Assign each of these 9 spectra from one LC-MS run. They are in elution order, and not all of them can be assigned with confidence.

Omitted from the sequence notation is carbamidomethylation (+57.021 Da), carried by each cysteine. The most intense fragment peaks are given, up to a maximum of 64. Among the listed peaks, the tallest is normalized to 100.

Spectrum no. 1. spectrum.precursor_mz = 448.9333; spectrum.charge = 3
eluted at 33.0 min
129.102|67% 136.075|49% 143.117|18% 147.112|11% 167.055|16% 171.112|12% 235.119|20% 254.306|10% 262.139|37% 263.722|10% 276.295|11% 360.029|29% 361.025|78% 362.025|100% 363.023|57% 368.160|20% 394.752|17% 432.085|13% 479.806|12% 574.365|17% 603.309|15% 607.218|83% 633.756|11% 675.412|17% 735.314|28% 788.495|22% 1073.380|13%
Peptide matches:
1) GTEVGILTTIGRK, probability 0.90
Chemical formula: C58H105N17O19 | Intensity explained: 20% | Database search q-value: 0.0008 | From protein: Deazaflavin-dependent nitroreductase family protein (MSMEG_5998, A0R4Y6) | Protein positions: 50-62 | Residues the ladder does not order: G1-V4, G5-I6, T9-R12
Fragment annotation:
| m/z | ion |
|---|---|
| 147.11 | y1 |
| 574.37 | y5 |
| 675.41 | y6 |
| 788.50 | y7 |
| 394.75 | y7 2+ |
| 479.81 | y9 2+ |
| 129.10 | y1-H2O |

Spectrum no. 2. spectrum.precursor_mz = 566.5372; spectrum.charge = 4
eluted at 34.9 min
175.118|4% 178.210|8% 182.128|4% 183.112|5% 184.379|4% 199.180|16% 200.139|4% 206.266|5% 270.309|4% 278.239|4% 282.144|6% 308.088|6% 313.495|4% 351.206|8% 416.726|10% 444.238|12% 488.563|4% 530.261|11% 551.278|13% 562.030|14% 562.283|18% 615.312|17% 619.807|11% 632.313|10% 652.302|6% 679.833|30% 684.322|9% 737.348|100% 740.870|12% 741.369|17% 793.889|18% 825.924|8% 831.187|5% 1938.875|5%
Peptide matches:
1) QVAADQGLLEHGPDLMEQRR, probability 0.90
Chemical formula: C94H155N31O32S | Intensity explained: 32% | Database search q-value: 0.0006 | From protein: Acyltransferase plsB1 (MSMEI_4586, I7FQL6) | Protein positions: 728-747 | Residues the ladder does not order: Q1-Q6, G7-L8, G12-D14, L15-R19
Fragment annotation:
| m/z | ion |
|---|---|
| 175.12 | y1 |
| 416.73 | y6 2+ |
| 551.28 | y9 2+ |
| 619.81 | y10 2+ |
| 684.32 | y11 2+ |
| 740.87 | y12 2+ |
| 825.92 | y14 2+ |
| 282.14 | b3-NH3 |
| 652.30 | b7-H2O |
| 200.14 | a2 |
| 562.03 | prec-H2O 4+ |
| 562.28 | prec-NH3 4+ |
| 741.37 | y12 2+ isotope |

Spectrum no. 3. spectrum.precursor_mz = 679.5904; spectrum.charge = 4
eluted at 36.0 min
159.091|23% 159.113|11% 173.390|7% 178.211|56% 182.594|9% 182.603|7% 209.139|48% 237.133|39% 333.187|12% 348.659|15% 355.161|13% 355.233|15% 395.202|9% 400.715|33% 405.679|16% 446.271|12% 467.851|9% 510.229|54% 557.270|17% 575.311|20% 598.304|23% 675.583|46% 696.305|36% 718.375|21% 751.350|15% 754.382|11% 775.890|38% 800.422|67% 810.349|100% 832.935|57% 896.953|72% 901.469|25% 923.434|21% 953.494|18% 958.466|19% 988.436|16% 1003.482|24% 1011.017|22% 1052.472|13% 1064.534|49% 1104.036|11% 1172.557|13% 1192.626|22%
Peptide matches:
1) HVGTDWNIEIDDKKYTPQEISAR, probability 0.99
Chemical formula: C119H183N33O40 | Intensity explained: 70% | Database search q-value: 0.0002 | From protein: Chaperone protein DnaK (dnaK, A0QQC8) | Protein positions: 72-94 | Residues the ladder does not order: H1-V2, G3-T4, D12-K13, P17-Q18, S21-R23
Fragment annotation:
| m/z | ion |
|---|---|
| 333.19 | y3 |
| 446.27 | y4 |
| 575.31 | y5 |
| 800.42 | y7 |
| 400.72 | y7 2+ |
| 901.47 | y8 |
| 1064.53 | y9 |
| 1192.63 | y10 |
| 718.38 | y12 2+ |
| 775.89 | y13 2+ |
| 896.95 | y15 2+ |
| 598.30 | y15 3+ |
| 953.49 | y16 2+ |
| 237.13 | b2 |
| 395.20 | b4 |
| 510.23 | b5 |
| 696.31 | b6 |
| 348.66 | b6 2+ |
| 810.35 | b7 |
| 405.68 | b7 2+ |
| 923.43 | b8 |
| 1052.47 | b9 |
| 958.47 | b16 2+ |
| 209.14 | a2 |
| 355.16 | internal PQE |
| 159.09 | W immonium |

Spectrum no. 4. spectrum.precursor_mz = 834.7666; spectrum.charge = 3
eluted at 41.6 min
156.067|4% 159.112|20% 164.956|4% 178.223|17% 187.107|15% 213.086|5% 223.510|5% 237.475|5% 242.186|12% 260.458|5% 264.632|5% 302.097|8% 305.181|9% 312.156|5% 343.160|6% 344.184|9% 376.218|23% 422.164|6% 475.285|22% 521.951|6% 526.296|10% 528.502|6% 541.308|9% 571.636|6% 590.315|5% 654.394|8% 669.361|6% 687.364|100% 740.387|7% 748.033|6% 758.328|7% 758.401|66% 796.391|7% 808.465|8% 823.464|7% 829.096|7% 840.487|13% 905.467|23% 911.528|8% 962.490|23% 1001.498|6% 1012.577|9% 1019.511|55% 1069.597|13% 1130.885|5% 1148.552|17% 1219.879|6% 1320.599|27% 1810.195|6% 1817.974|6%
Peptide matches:
1) SVLKNQGLATGLGDEGGFAPDVAGTK, probability 0.99
Chemical formula: C108H176N30O38 | Intensity explained: 80% | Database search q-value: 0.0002 | From protein: Enolase (eno, A0R3B8) | Protein positions: 190-215 | Residues the ladder does not order: S1-V2, L3-L8, G13-D14, G24-K26
Fragment annotation:
| m/z | ion |
|---|---|
| 305.18 | y3 |
| 376.22 | y4 |
| 475.29 | y5 |
| 590.32 | y6 |
| 687.36 | y7 |
| 344.18 | y7 2+ |
| 758.40 | y8 |
| 905.47 | y9 |
| 962.49 | y10 |
| 1019.51 | y11 |
| 1148.55 | y12 |
| 1320.60 | y14 |
| 187.11 | b2 |
| 840.49 | b8 |
| 911.53 | b9 |
| 1012.58 | b10 |
| 1069.60 | b11 |
| 669.36 | y7-H2O |
| 740.39 | y8-H2O |
| 1001.50 | y11-H2O |
| 823.46 | b8-NH3 |
| 526.30 | b11-H2O 2+ |
| 159.11 | a2 |
| 829.10 | prec-NH3 3+ |
| 213.09 | internal PD |
| 242.19 | internal LK |
| 302.10 | internal GDE |
| 312.16 | internal PDV |
| 343.16 | internal GLGD |

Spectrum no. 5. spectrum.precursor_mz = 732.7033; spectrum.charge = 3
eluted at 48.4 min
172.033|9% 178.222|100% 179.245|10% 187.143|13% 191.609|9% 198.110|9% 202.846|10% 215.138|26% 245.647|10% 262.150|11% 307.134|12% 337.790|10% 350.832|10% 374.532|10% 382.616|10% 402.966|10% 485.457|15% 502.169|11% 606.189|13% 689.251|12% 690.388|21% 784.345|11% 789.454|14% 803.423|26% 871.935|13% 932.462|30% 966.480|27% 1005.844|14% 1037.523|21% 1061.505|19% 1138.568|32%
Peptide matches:
1) LPHTAAVVTNMEEEAELVSR, probability 0.90
Chemical formula: C93H154N26O33S | Intensity explained: 22% | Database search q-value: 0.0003 | From protein: FtsK domain-containing protein (MSMEI_0062, I7G2E5) | Protein positions: 523-542 | Residues the ladder does not order: L1-V7, T9-M11, E14-V18, S19-R20
Fragment annotation:
| m/z | ion |
|---|---|
| 262.15 | y2 |
| 803.42 | y7 |
| 932.46 | y8 |
| 1061.51 | y9 |
| 690.39 | b7 |
| 789.45 | b8 |

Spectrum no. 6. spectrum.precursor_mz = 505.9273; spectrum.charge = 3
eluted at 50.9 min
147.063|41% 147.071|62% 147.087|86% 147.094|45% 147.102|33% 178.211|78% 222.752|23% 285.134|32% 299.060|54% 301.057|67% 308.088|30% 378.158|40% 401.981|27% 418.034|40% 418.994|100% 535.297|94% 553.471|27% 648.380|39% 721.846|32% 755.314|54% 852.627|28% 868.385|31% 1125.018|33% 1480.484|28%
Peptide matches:
1) HFPSGNDLLAAAFR, probability 0.90
Chemical formula: C69H102N20O19 | Intensity explained: 26% | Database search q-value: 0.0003 | From protein: Transcriptional regulator, TetR family protein (MSMEG_1430, A0QSC4) | Protein positions: 52-65 | Residues the ladder does not order: H1-F2, P3-D7, A10-R14
Fragment annotation:
| m/z | ion |
|---|---|
| 535.30 | y5 |
| 648.38 | y6 |
| 285.13 | b2 |
| 755.31 | b7 |
| 378.16 | b7 2+ |
| 868.39 | b8 |

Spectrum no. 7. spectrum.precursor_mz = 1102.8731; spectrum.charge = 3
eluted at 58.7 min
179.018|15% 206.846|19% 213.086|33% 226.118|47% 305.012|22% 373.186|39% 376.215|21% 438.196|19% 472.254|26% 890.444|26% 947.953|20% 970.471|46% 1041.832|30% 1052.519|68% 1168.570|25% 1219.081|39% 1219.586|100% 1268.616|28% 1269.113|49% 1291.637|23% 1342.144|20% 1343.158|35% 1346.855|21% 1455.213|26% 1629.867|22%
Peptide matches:
1) VSPDPQFVTMTPIDAETSVLSVEDRTDASAK, probability 0.60
Fragment annotation:
| m/z | ion |
|---|---|
| 376.22 | y4 |
| 1291.64 | y12 |
| 1052.52 | y20 2+ |
| 1219.08 | y23 2+ |
| 1268.62 | y24 2+ |
| 1342.14 | y25 2+ |
| 373.19 | internal PQF |
| 438.20 | internal PDPQ |
| 472.25 | internal PQFV |
| 1219.59 | y23 2+ isotope |
| 1269.11 | y24 2+ isotope |

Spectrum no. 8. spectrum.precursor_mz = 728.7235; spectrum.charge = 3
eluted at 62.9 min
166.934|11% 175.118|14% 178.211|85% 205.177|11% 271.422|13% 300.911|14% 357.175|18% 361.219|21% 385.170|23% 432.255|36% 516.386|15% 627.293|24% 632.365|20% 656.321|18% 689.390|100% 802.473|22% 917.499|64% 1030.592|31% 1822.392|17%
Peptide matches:
1) SAPTADLELQQLDLGSLASVR, probability 0.99
Chemical formula: C93H158N26O34 | Intensity explained: 70% | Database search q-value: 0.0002 | From protein: Short-chain dehydrogenase/reductase SDR (MSMEI_0857, I7FX58) | Protein positions: 61-81 | Residues the ladder does not order: S1-T4, A5-L7, E8-Q11, S16-L17, S19-V20
Fragment annotation:
| m/z | ion |
|---|---|
| 175.12 | y1 |
| 361.22 | y3 |
| 432.26 | y4 |
| 632.37 | y6 |
| 689.39 | y7 |
| 802.47 | y8 |
| 917.50 | y9 |
| 1030.59 | y10 |
| 357.18 | b4 |
| 656.32 | b7 |
| 385.17 | internal PTAD |
| 627.29 | internal PTADLE |

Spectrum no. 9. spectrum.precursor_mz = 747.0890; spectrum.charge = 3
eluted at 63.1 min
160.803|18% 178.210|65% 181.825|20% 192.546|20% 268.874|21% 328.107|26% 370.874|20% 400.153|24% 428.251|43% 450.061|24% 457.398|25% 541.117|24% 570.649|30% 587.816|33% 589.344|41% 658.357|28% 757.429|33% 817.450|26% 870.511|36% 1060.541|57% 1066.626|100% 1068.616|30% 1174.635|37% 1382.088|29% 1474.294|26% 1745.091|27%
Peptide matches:
1) HGPIALIDENLPVIVVMPSPK, probability 0.90
Chemical formula: C103H171N25O28S | Intensity explained: 42% | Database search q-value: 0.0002 | From protein: Glutamine--fructose-6-phosphate aminotransferase [isomerizing] (glmS, O68956) | Protein positions: 520-540 | Residues the ladder does not order: H1-L6, I7-D8, E9-N10, P12-V13, V16-M17, P18-K21
Fragment annotation:
| m/z | ion |
|---|---|
| 428.25 | y4 |
| 658.36 | y6 |
| 757.43 | y7 |
| 870.51 | y8 |
| 1066.63 | y10 |
| 589.34 | b6 |
| 817.45 | b8 |
| 1060.54 | b10 |

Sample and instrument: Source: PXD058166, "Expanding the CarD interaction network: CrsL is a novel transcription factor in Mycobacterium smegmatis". Sample origin: Mycolicibacterium smegmatis. FLAG pull-downs were used to find interaction partners of the essential transcription factor CarD and of ApeB in Mycobacterium smegmatis. Eluates from CarD-FLAG, ApeB-FLAG and untagged wild-type strains were analysed at exponential and stationary growth phase, one run each. Digestion protease: trypsin. Mass spectrometer: Orbitrap Fusion Lumos. Fragmentation method: HCD.